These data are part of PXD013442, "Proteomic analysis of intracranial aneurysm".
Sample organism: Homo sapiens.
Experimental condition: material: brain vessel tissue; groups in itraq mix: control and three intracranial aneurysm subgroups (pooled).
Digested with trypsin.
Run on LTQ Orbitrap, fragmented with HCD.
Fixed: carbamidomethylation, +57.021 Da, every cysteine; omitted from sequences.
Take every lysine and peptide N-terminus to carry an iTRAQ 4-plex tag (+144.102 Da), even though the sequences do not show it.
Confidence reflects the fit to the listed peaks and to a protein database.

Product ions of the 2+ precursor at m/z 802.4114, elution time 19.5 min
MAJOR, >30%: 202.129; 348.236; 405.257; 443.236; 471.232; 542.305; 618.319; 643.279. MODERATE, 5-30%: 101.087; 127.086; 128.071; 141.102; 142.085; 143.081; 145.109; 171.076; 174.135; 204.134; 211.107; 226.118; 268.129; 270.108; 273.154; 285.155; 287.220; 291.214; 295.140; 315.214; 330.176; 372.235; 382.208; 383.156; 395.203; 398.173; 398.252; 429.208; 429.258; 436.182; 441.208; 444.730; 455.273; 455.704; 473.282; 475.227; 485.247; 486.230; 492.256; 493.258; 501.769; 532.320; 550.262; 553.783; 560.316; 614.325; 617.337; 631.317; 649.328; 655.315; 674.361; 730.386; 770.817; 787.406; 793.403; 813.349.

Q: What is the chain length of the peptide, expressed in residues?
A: 15 residues in total.

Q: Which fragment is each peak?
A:
145.109: whole tag
174.135: a1
202.129: b1
287.220: a2
291.214: y1
315.214: b2
372.235: b3
429.258: b4
532.320: y4
631.317: b6
793.403: prec-H2O(2+)

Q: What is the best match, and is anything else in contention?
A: GLGGSDGEPASGSPK
Match probability: 0.99
Other possibilities: none in contention

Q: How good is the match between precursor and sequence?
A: The calculated m/z comes out at 802.4119, for an error of -0.7 ppm.

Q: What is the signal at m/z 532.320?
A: At m/z 532.320 the ion is y4, which denotes the last 4 residues (GSPK), charge 1+.